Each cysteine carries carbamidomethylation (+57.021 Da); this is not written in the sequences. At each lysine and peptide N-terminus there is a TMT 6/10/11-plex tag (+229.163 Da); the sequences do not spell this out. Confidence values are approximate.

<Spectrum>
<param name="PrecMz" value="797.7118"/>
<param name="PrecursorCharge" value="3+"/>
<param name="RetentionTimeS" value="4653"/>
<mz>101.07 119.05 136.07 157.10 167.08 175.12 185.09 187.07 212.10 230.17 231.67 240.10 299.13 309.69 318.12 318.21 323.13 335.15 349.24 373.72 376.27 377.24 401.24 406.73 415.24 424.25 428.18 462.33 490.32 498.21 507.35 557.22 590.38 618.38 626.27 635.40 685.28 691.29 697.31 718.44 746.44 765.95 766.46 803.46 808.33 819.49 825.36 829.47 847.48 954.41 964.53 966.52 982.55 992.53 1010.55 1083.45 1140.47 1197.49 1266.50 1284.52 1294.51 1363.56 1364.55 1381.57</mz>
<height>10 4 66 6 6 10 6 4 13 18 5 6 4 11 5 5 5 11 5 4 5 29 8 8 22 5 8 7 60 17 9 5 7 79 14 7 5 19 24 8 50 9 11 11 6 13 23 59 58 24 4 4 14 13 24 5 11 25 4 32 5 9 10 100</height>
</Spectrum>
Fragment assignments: y1 +R (175.12), y2 +C (335.15), y3 +Y (498.21), y4 +Q (626.27), y5 +A (697.31), y6 +Q (825.36), y7 +E (954.41), y8 +E (1083.45), y9 +G (1140.47), y10 +G (1197.49), y11 +S (1284.52), y12 +P (1381.57), y12++ (691.29), b1 +F (377.24), b2 +I (490.32), b3 +Q (618.38), b4 +Q (746.44), b5 +T (847.48), b6 +Y (1010.55), y2-NH3 (318.12), y6-NH3 (808.33), y11-H2O (1266.50), y12-H2O (1363.56), y12-NH3 (1364.55), b5-H2O (829.47), b6-H2O (992.53), a1 (349.24), a2 (462.33), a3 (590.38), a4 (718.44), a5 (819.49), a6 (982.55), int(PS-CO) (157.10), int(PS-H2O) (167.08), int(PS) (185.09), int(GE) (187.07), int(PSGG) (299.13), int(PSGGE) (428.18), int(PSGGEE) (557.22), immonium Q (101.07), immonium Y (136.07), cleaved tag (230.17)
Top hit: FIQQTYPSGGEEQAQYCR (99%)
Modified residues: only the fixed ones
Monoisotopic mass: 2390.1164 Da
Precursor mass error: -1.2 ppm
Cleavages seen: 17 of 17
Protein: BRO1 domain-containing protein (PDCD6IP, A0ABI7WEA7)
Residues: 24-41
Protein's organism: Felis catus
Measured neutral mass: 2390.114 Da

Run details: Source species: Felis catus. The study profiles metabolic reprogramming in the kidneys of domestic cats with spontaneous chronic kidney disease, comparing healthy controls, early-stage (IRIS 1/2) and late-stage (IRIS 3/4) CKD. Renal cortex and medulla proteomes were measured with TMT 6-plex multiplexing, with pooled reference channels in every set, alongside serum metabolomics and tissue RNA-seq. The sample: material: kidney cortex. Digested with trypsin. The instrument in this experiment was Orbitrap Fusion Lumos.